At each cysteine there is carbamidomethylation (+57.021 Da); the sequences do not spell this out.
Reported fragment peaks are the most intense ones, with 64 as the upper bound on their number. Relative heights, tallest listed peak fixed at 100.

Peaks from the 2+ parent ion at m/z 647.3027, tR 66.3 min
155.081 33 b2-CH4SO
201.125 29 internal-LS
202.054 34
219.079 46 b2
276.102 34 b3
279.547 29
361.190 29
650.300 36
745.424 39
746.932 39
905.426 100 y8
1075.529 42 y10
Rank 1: AM[Oxidation]GLSDNDVIDK
Estimated confidence: low, 45%
Alternative assignments: AM[Oxidation]GLSDNDVLDK - low, 45%

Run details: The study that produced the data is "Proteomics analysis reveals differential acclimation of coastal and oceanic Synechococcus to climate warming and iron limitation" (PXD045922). Recorded for this sample: organism: Synechococcus sp; material: cells; medium: Aquil synthetic seawater. The digest was prepared with trypsin. Acquisition was done on Q Exactive.